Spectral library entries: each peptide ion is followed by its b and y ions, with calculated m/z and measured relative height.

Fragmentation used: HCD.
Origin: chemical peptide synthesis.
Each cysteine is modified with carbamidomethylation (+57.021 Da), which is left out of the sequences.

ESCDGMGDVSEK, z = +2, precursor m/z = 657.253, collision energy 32
147.113, 25 y1
217.082, 9 b2
276.155, 11 y2
363.187, 62 y3
462.256, 41 y4
549.216, 12 y10^2+
577.283, 13 y5
634.304, 100 y6
765.345, 29 y7
822.366, 88 y8
937.393, 71 y9
1097.424, 21 y10
1184.456, 3 y11

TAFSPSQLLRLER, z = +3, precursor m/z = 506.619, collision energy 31
173.092, 18 b2
175.119, 9 y1
287.177, 1 y4^2+
320.160, 3 b3
407.193, 1 b4
417.246, 1 y3
464.290, 1 y7^2+
507.806, 2 y8^2+
551.306, 1 b10^2+
556.333, 42 y9^2+
599.849, 46 y10^2+
673.383, 100 y11^2+
708.902, 10 y12^2+
1111.658, 1 y9

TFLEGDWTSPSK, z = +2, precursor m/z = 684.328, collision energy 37
147.113, 13 y1
234.145, 22 y2
249.123, 95 b2
331.198, 100 y3
362.207, 8 b3
418.230, 53 y4
491.250, 1 b4
519.277, 22 y5
705.357, 23 y6
820.384, 4 y7
877.405, 32 y8
1006.448, 27 y9
1119.532, 23 y10
1266.600, 1 y11

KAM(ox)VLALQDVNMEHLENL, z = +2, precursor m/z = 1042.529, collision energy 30
132.102, 6 y1
200.139, 11 b2
246.145, 16 y2
347.175, 23 b3
446.243, 56 b4
488.271, 7 y4
559.327, 69 b5
600.326, 18 b11^2+
625.330, 79 y5
630.364, 59 b6
743.448, 46 b7
754.373, 20 y6
798.897, 100 b14^2+
855.439, 52 b15^2+
885.413, 18 y7
919.961, 55 b16^2+
976.982, 28 b17^2+
978.482, 20 y17^2+
986.534, 38 b9
999.456, 26 y8
1085.602, 19 b10
1098.525, 18 y9
1213.552, 30 y10
1341.610, 19 y11
1454.694, 17 y12
1459.728, 16 b13
1525.732, 14 y13

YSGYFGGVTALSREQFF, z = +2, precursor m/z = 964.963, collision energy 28
166.086, 10 y1
251.103, 15 b2
308.124, 40 b3
313.155, 20 y2
471.187, 20 b4
618.256, 13 b5
675.277, 5 b6
726.357, 15 y5
729.872, 7 y13^2+
732.299, 6 b7
808.889, 19 b15^2+
813.389, 59 y6
831.367, 13 b8
882.423, 11 b16^2+
926.473, 37 y7
997.510, 44 y8
1098.558, 100 y9
1197.626, 21 y10
1254.648, 32 y11
1311.669, 98 y12
1359.669, 5 b13
1458.738, 61 y13
1488.712, 9 b14
1616.770, 5 b15
1678.822, 5 y15

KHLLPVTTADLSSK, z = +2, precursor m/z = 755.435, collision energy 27
147.113, 4 y1
234.145, 8 y2
266.161, 20 b2
321.177, 5 y3
379.245, 24 b3
434.261, 11 y4
492.329, 54 b4
538.809, 2 b10^2+
549.288, 2 y5
595.351, 1 b11^2+
620.325, 2 y6
682.383, 2 b13^2+
688.450, 2 b6
691.388, 76 y13^2+
721.373, 3 y7
822.420, 6 y8
921.489, 2 y9
1018.542, 100 y10
1076.610, 9 b10
1131.626, 34 y11
1189.694, 4 b11
1244.710, 38 y12
1276.726, 3 b12
1363.758, 2 b13
1381.769, 4 y13

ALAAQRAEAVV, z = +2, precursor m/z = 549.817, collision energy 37
118.086, 29 y1
185.128, 87 b2
217.155, 23 y2
256.166, 29 b3
288.192, 1 y3
306.185, 2 b6^2+
327.203, 4 b4
341.703, 1 b7^2+
406.225, 10 b8^2+
441.743, 2 b9^2+
455.261, 1 b5
611.362, 9 b6
644.373, 8 y6
682.399, 5 b7
772.431, 16 y7
811.442, 69 b8
843.468, 33 y8
882.479, 100 b9
914.505, 79 y9
981.548, 15 b10
1027.589, 1 y10

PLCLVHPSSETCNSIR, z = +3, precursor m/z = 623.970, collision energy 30
175.119, 21 y1
211.144, 42 b2
288.203, 8 y2
360.697, 13 b6^2+
371.175, 22 b3
484.259, 23 b4
560.776, 7 b10^2+
575.761, 69 y10^2+
583.327, 25 b5
644.291, 26 y11^2+
649.309, 14 y5
720.386, 31 b6
750.356, 33 y6
750.367, 33 y13^2+
830.383, 100 y14^2+
886.925, 46 y15^2+
966.431, 23 y8
1053.463, 18 y9
1150.516, 79 y10

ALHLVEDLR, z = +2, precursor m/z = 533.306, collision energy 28
175.119, 4 y1
185.128, 2 b2
288.203, 81 y2
322.187, 45 b3
403.230, 4 y3
435.271, 19 b4
441.246, 100 y7^2+
497.788, 8 y8^2+
532.273, 11 y4
534.340, 8 b5
631.341, 40 y5
663.382, 3 b6
744.425, 53 y6
778.409, 30 b7
881.484, 13 y7

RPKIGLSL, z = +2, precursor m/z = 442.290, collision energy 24
132.102, 36 y1
219.134, 100 y2
254.161, 27 b2
333.227, 32 b6^2+
376.742, 54 b7^2+
382.256, 10 b3
495.340, 21 b4
552.362, 18 b5
630.419, 14 y6
665.446, 92 b6
727.471, 20 y7
752.478, 23 b7

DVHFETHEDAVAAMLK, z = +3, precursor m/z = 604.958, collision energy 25
147.113, 66 y1
215.103, 91 b2
260.197, 27 y2
352.162, 62 b3
433.693, 29 b7^2+
498.215, 59 b8^2+
533.312, 37 y5
555.728, 50 b9^2+
591.247, 38 b10^2+
593.300, 69 y11^2+
628.273, 23 b5
640.781, 20 b11^2+
676.299, 49 b12^2+
711.818, 67 b13^2+
729.320, 15 b6
731.356, 100 y13^2+
799.885, 88 y14^2+
818.444, 49 y8
947.487, 33 y9